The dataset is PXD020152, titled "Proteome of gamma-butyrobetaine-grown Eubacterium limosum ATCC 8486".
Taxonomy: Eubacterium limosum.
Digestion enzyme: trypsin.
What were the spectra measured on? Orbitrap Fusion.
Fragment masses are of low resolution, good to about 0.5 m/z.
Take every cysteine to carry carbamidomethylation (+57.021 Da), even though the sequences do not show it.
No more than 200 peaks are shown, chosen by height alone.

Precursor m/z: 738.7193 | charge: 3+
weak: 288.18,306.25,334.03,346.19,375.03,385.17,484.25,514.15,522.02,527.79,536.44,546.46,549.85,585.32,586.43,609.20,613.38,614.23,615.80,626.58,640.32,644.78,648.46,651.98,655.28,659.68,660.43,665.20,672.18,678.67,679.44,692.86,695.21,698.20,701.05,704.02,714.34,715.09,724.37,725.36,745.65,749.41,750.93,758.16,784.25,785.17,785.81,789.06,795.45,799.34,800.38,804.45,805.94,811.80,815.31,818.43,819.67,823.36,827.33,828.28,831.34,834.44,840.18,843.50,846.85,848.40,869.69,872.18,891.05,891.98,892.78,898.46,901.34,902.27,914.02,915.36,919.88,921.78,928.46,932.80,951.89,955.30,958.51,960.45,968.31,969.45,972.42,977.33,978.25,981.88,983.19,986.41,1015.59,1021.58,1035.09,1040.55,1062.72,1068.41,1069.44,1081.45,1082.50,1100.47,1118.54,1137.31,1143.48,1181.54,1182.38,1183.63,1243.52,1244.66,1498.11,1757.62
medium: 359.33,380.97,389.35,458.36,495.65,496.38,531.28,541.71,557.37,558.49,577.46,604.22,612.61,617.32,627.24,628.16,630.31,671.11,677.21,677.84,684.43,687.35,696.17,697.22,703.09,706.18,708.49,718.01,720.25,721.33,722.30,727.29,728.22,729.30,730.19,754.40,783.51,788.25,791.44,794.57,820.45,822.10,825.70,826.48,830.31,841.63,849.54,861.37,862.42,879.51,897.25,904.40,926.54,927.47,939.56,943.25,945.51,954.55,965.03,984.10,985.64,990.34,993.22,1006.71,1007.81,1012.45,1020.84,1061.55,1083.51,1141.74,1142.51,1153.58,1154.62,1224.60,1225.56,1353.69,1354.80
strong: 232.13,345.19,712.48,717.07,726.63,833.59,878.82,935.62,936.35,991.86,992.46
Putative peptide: LAEAEIINDLAAEGSCVIIGR, confident, 99%
Formula: C94H160N26O33S
Mass error: -0.1 ppm
Share of listed intensity explained: 34%
Protein match: Cytidylate kinase-like family protein (B2M23_09085, A0AAC9QU39)
Protein's organism: Eubacterium limosum
Observed mass: 2213.136 Da
Assigned peaks:
* 232.13 = y(2)
* 345.19 = y(3)
* 385.17 = b(4)
* 458.36 = y(4)
* 514.15 = b(5)
* 557.37 = y(5)
* 558.49 = y(5) M+1
* 577.46 = b(11)++
* 627.24 = b(6)
* 628.16 = b(6) M+1
* 677.21 = b(13)++
* 706.18 = b(14)++
* 712.48 = a(7)
* 804.45 = y(7)
* 861.37 = y(8)
* 862.42 = y(8) M+1
* 878.82 = b(17)++
* 935.62 = b(18)++
* 969.45 = b(9)
* 990.34 = y(9)
* 992.46 = b(19)++
* 1006.71 = y(19)-H2O++
* 1020.84 = b(20)++
* 1061.55 = y(10)
* 1062.72 = y(10) M+1
* 1082.50 = b(10)
* 1153.58 = b(11)
* 1154.62 = b(11) M+1
* 1224.60 = b(12)
* 1225.56 = b(12) M+1
* 1353.69 = b(13)
* 1354.80 = b(13) M+1